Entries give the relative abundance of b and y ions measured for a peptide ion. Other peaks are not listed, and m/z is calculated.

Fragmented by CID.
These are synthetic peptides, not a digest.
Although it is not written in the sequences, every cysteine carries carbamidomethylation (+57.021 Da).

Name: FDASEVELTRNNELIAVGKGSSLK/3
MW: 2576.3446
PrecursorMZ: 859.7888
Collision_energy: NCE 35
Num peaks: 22
263.103 3 b2
334.140 2 b3
421.172 1 b4
550.214 5 b5
649.283 8 b6
676.399 1 y7
775.467 1 y8
778.325 6 b7
793.455 23 y15++
843.979 63 y16++
846.504 2 y9
891.409 13 b8
900.521 75 y17++
901.950 8 b16++
965.042 79 y18++
992.457 4 b9
1014.576 100 y19++
1079.097 32 y20++
1122.613 31 y21++
1158.132 15 y22++
1159.585 4 b22++
1216.127 3 b23++

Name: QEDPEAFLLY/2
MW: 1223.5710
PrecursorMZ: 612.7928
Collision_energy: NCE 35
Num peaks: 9
182.081 9 y1
295.165 27 y2
408.249 36 y3
555.318 23 y4
599.231 9 b5
670.268 23 b6
817.336 86 b7
930.420 100 b8
1043.504 36 b9

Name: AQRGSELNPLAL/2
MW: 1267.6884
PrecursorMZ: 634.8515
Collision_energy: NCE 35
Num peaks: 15
203.139 1 y2
356.204 2 b3
413.226 18 b4
477.244 10 b9++
500.258 1 b5
527.319 5 y5
533.786 35 b10++
535.304 3 y10++
569.304 100 b11++
599.333 2 y11++
742.384 7 b7
856.427 31 b8
953.480 1 b9
1066.564 5 b10
1069.600 2 y10

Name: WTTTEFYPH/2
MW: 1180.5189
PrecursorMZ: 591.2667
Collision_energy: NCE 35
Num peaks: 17
253.130 18 y2
288.134 31 b2
346.656 3 y5++
389.182 4 b3
416.193 42 y3
447.703 6 y7++
490.230 11 b4
498.227 9 y8++
563.261 69 y4
619.272 11 b5
692.304 18 y5
766.341 12 b6
793.352 29 y6
894.399 100 y7
929.404 4 b7
995.447 12 y8
1026.457 2 b8

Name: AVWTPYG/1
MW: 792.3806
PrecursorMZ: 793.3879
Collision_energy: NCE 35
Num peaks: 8
239.103 2 y2
336.155 96 y3
357.192 9 b3
437.203 24 y4
458.240 100 b4
555.293 5 b5
623.282 26 y5
718.356 23 b6

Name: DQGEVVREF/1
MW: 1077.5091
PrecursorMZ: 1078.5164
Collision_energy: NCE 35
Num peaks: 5
649.367 6 y5
784.395 4 b7
835.431 3 y7
913.437 6 b8
963.489 100 y8

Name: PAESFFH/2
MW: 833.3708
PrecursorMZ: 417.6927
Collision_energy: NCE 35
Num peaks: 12
156.077 41 y1
169.097 42 b2
298.140 26 b3
303.145 12 y2
369.166 1 y6++
385.172 9 b4
450.214 8 y3
532.240 9 b5
537.246 37 y4
666.288 100 y5
679.309 18 b6
737.325 56 y6

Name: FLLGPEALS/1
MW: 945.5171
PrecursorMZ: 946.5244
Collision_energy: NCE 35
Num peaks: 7
374.244 1 b3
516.266 13 y5
573.288 16 y6
657.361 12 b6
686.372 29 y7
728.398 45 b7
841.482 100 b8

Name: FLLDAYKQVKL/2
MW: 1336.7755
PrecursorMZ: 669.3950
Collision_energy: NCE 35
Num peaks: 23
260.197 22 y2
261.160 31 b2
359.265 4 y3
374.244 5 b3
425.263 5 y7++
426.237 1 b7++
482.777 7 y8++
487.324 10 y4
489.271 14 b4
490.266 4 b8++
539.319 67 y9++
560.308 8 b5
595.861 11 y10++
603.848 11 b10++
615.419 19 y5
723.371 9 b6
778.482 24 y6
849.519 28 y7
851.466 5 b7
964.546 37 y8
979.525 13 b8
1077.630 28 y9
1078.593 100 b9

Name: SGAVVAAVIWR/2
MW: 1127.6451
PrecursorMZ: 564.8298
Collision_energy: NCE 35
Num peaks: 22
175.119 10 y1
216.098 16 b3
315.166 33 b4
322.698 4 y5++
358.216 2 y6++
361.198 64 y2
407.750 5 y7++
414.235 41 b5
457.285 18 y8++
474.282 64 y3
485.272 59 b6
492.803 7 y9++
521.314 23 y10++
556.309 53 b7
573.351 38 y4
644.388 51 y5
655.377 42 b8
715.425 100 y6
768.461 48 b9
814.493 89 y7
913.562 15 y8
954.541 13 b10

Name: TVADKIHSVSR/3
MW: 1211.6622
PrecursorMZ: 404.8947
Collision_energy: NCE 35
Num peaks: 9
201.123 8 b2
383.216 3 b7++
387.187 1 b4
413.748 3 y7++
448.251 3 y4
471.262 3 y8++
506.780 100 y9++
556.315 2 y10++
585.310 2 y5

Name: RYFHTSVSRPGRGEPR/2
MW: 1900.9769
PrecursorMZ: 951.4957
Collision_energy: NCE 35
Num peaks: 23
272.172 3 y2
401.214 1 y3
458.236 5 y4
467.240 1 b3
599.326 2 y11++
614.337 2 y5
705.347 2 b5
722.881 19 b12++
751.392 15 b13++
768.411 8 y7
792.379 2 b6
815.914 33 b14++
864.440 44 b15++
873.445 100 y15++
891.447 7 b7
924.512 10 y8
978.479 2 b8
1011.544 1 y9
1134.580 6 b9
1288.655 2 b11
1444.756 3 b12
1501.777 6 b13
1630.820 5 b14

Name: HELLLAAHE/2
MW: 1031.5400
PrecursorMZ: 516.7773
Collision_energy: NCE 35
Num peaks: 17
267.109 47 b2
285.119 30 y2
327.184 4 y6++
356.156 14 y3
380.193 11 b3
427.194 21 y4
443.251 93 b8++
448.248 2 y8++
493.277 22 b4
540.278 19 y5
606.361 17 b5
653.362 33 y6
677.398 21 b6
748.435 87 b7
766.446 100 y7
885.494 2 b8
895.488 41 y8

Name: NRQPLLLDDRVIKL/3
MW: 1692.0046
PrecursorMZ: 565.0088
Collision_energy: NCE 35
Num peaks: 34
248.635 4 b4++
260.197 6 y2
271.151 2 b2
305.177 2 b5++
314.729 6 y5++
361.719 6 b6++
372.242 18 y6++
373.281 3 y3
399.210 11 b3
418.261 5 b7++
429.756 4 y7++
472.349 1 y4
475.775 8 b8++
486.298 8 y8++
496.263 2 b4
533.288 4 b9++
542.840 9 y9++
599.382 2 y10++
609.347 15 b5
611.339 10 b10++
628.450 1 y5
647.908 6 y11++
660.873 27 b11++
711.938 4 y12++
717.415 100 b12++
722.431 19 b6
743.477 4 y6
781.462 54 b13++
835.515 1 b7
858.504 10 y7
950.542 16 b8
971.588 6 y8
1065.569 5 b9
1084.672 3 y9